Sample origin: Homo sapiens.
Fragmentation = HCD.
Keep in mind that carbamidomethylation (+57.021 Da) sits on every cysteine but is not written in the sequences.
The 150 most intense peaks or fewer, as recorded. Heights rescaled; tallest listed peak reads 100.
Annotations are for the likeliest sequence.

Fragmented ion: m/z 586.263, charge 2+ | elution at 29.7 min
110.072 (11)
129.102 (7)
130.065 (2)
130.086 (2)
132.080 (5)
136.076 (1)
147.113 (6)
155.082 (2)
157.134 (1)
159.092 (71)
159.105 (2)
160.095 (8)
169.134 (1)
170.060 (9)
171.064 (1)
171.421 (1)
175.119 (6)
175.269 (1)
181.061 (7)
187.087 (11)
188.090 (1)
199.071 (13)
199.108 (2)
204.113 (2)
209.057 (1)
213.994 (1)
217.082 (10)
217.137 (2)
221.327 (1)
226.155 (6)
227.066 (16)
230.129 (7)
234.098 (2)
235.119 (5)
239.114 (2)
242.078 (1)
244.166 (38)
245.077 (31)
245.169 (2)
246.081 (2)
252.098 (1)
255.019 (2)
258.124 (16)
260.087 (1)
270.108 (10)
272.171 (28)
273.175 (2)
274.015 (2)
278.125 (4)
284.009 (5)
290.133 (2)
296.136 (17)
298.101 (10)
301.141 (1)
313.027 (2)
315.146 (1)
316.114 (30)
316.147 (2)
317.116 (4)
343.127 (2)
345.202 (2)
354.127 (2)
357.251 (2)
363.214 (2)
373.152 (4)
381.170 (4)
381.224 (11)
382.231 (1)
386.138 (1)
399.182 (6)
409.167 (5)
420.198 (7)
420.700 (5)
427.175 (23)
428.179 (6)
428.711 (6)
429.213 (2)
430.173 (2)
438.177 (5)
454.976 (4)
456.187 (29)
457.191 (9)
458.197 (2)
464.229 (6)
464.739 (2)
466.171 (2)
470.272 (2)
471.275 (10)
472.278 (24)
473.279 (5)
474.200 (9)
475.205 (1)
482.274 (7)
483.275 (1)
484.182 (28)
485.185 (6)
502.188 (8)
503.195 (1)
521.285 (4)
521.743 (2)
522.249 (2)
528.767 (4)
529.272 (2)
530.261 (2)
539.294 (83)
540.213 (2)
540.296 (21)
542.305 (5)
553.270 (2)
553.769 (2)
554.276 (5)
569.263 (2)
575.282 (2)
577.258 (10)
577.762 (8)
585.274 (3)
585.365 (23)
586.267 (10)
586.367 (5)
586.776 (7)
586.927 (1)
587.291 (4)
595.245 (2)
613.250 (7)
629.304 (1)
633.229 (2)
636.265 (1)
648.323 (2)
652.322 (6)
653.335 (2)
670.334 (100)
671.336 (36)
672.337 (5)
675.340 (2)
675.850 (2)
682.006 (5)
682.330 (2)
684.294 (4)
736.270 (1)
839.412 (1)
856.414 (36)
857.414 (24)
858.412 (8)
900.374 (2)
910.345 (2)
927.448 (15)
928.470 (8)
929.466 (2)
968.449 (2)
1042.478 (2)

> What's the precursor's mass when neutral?
From (m/z − 1.00728) × 2 we get 1170.511 Da.

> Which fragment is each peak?
ion	m/z
y6	670.334
y5	539.294
Imm-W	159.092
y2	244.166
y7	856.414
y6 M+1	671.336
b2	245.077
b3	316.114
b4-H2O	484.182
y7 M+1	857.414
int. MGTH	427.175
y5 M+1	540.296
int. GTH	296.136
int. AW	258.124
b2-H2O	227.066
y8	927.448
Imm-H	110.072
y3	381.224
prec-H2O++	577.258
a2	217.082
prec++	586.267
b3-H2O	298.101
a4	474.200
prec-H2O++ M+1	577.762
Imm-W M+1	160.095
y7 M+2	858.412
b4	502.188
y7-NH3++	420.198
int. AW-CO	230.129
y1-H2O	129.102
y4	482.274
b4-H2O M+1	485.185
y7++	428.711
y1	147.113
y8++	464.229
y6-H2O	652.322
y2-H2O	226.155
int. MGTH M+1	428.179
int. HP	235.119
y7-NH3++ M+1	420.700
y6 M+2	672.337
int. DAW	373.152
y5-H2O	521.285
int. GTH-H2O	278.125
b3 M+1	317.116
b2 M+1	246.081
y2 M+1	245.169
b8-H2O	910.345
y3-H2O	363.214
int. TH	239.114
y7++ M+1	429.213
y9++ M+1	522.249
y9++	521.743
y1-NH3	130.086
y9	1042.478
b5	633.229
a4 M+1	475.205
b4 M+1	503.195
y3 M+1	382.231
y4 M+1	483.275

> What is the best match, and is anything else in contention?
EDAWMGTHPK, probability 0.99

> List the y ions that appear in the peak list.
y1, y2, y3, y4, y5, y6, y7, y8 and y9.

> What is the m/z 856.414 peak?
You are looking at y7 at m/z 856.414, which corresponds to the last 7 residues (WMGTHPK), charge 1+.